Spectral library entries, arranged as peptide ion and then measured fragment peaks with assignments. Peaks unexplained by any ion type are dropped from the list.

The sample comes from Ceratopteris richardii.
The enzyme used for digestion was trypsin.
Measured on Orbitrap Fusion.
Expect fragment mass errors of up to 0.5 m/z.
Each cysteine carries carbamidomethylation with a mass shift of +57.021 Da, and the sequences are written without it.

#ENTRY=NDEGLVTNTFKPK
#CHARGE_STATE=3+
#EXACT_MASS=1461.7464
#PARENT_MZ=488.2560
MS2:
230.03, 10 = b(2)+
359.15, 10 = b(3)+
418.27, 19 = y(7)++
468.04, 67 = y(8)++
524.55, 10 = y(9)++
552.93, 64 = y(10)++
608.53, 33 = y(11)-H2O++
617.51, 100 = y(11)++
675.10, 34 = y(12)++
Reliability: very high, 99%

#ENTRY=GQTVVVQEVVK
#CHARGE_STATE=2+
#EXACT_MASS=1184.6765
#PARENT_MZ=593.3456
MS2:
269.07, 2 = b(3)-H2O+
287.24, 3 = b(3)+
368.19, 6 = b(4)-H2O+
386.18, 5 = b(4)+
387.17, 1 = b(4)+ M+1
467.31, 5 = b(5)-H2O+
474.25, 4 = y(4)+
475.20, 1 = y(4)+ M+1
485.24, 5 = b(5)+
584.49, 100 = precursor-H2O++
602.29, 3 = y(5)+
701.39, 11 = y(6)+
702.44, 5 = y(6)+ M+1
712.39, 3 = b(7)+
800.49, 20 = y(7)+
801.44, 10 = y(7)+ M+1
899.55, 9 = y(8)+
900.53, 3 = y(8)+ M+1
940.45, 3 = b(9)+
1000.55, 12 = y(9)+
1001.59, 5 = y(9)+ M+1
1039.54, 4 = b(10)+
1040.51, 1 = b(10)+ M+1
Reliability: very high, 99%

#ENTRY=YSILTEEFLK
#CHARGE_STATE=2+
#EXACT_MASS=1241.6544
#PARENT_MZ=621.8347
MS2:
223.21, 6 = a(2)+
251.21, 12 = b(2)+
336.21, 5 = a(3)+
346.19, 28 = b(3)-H2O+
364.22, 19 = b(3)+
407.29, 8 = y(3)+
459.19, 7 = b(4)-H2O+
477.26, 10 = b(4)+
497.05, 11 = y(8)++
536.42, 10 = y(4)+
612.58, 54 = precursor-H2O++
665.39, 22 = y(5)+
666.36, 6 = y(5)+ M+1
766.51, 100 = y(6)+
767.40, 12 = y(6)+ M+1
879.47, 42 = y(7)+
880.46, 11 = y(7)+ M+1
965.55, 7 = b(8)-H2O+
992.53, 36 = y(8)+
993.55, 14 = y(8)+ M+1
1078.52, 5 = b(9)-H2O+
1096.61, 7 = b(9)+
Reliability: very high, 99%